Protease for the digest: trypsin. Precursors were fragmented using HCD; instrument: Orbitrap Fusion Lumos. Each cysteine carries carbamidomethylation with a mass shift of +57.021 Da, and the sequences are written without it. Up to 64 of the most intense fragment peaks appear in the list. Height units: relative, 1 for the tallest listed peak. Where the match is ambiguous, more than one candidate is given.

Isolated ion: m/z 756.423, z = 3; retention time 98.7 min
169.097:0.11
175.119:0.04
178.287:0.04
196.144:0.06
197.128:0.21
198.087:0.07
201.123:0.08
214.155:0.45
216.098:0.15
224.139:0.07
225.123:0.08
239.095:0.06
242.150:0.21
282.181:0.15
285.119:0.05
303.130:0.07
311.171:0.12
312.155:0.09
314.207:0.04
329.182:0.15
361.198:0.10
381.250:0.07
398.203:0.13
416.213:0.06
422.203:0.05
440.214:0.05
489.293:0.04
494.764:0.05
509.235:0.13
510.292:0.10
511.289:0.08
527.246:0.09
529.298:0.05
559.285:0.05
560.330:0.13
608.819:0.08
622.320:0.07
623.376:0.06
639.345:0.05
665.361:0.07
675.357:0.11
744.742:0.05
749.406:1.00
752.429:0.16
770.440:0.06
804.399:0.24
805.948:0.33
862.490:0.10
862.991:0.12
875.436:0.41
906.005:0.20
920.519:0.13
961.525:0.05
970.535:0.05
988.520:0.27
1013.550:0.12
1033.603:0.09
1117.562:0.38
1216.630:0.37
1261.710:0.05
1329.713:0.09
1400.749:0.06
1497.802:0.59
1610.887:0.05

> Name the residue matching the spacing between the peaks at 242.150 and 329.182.
They sit 87.032 apart, and that matches serine (S) (residue mass 87.032).

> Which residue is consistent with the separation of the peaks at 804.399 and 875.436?
Gap: 71.037 | Match: alanine (A) | Residue mass: 71.037

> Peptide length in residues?
It contains 20 residues.

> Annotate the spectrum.
y1+ +R = 175.119, y2+ +W = 361.198, y3+ +K = 489.293, y4+ +A = 560.330, y5+ +D = 675.357, y6+ +E = 804.399, y7+ +A = 875.436, y8+ +L = 988.520, y8++ = 494.764, y9+ +E = 1117.562, y9++ = 559.285, y10+ +V = 1216.630, y10++ = 608.819, y11+ +I = 1329.713, y11++ = 665.361, y12+ +A = 1400.749, y13+ +P = 1497.802, y13++ = 749.406, y14+ +L = 1610.887, y14++ = 805.948, y15++ +L = 862.490, y16++ +S = 906.005, y18++ +SQ = 1013.550, b2+ +QL = 242.150, b3+ +S = 329.182, b7+ = 770.440, y17-NH3++ = 961.525, b2-H2O+ = 224.139, b2-NH3+ = 225.123, b3-H2O+ = 311.171, b3-NH3+ = 312.155, b4-NH3+ = 440.214, b5-NH3+ = 527.246, b6-H2O+ = 639.345, b7-H2O+ = 752.429, b9-H2O+ = 920.519, b10-H2O+ = 1033.603, b12-H2O+ = 1261.710, a2+ = 214.155, internal PA = 169.097, internal SQ-H2O = 198.087, internal LS = 201.123, internal SQ = 216.098, internal LPA = 282.181, internal SQS-H2O = 285.119, internal SQS = 303.130, internal SLL = 314.207, internal PAIV = 381.250, internal LSQS = 416.213, internal PAIVE = 510.292, internal PAIVEL = 623.376, y15++ isotope = 862.991

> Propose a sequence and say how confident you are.
QLSQSLLPAIVELAEDAKWR
How sure: strong

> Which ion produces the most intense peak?
Ion: y13++. m/z: 749.406. Corresponds to the last 13 residues (PAIVELAEDAKWR), charge 2+.

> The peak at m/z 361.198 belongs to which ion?
At m/z 361.198: y2+, corresponding to the last 2 residues (WR), charge 1+.

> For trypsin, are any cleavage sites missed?
1 in total, after K18.